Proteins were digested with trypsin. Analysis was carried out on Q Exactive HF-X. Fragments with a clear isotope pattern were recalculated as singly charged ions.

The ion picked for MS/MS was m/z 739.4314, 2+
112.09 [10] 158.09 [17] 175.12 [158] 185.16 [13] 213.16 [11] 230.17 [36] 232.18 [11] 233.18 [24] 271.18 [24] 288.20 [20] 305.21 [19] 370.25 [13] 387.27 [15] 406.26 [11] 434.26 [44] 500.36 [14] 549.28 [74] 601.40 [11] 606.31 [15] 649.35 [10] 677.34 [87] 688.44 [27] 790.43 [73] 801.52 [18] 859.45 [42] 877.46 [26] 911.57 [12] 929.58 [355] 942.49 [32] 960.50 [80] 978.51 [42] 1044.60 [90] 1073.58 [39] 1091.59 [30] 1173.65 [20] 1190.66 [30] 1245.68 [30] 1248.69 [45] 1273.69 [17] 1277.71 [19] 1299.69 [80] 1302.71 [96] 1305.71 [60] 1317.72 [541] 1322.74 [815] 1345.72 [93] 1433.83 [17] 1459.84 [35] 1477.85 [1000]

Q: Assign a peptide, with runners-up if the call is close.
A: [+304.2071]-EDGAISTIVIR (0.99)

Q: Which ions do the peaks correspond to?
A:
175.12,y1
288.20,y2
387.27,y3
500.36,y4
601.40,y5
688.44,y6
801.52,y7
929.58,y9
1044.60,y10
434.26,b1
549.28,b2
606.31,b3
677.34,b4
790.43,b5
877.46,b6
978.51,b7
1091.59,b8
1190.66,b9
158.09,y1-17
271.18,y2-17
370.25,y3-17
911.57,y9-18
859.45,b6-18
960.50,b7-18
1073.58,b8-18
406.26,a1
649.35,a4
1477.85,precursor
112.09,immonium R-17
305.21,tag ion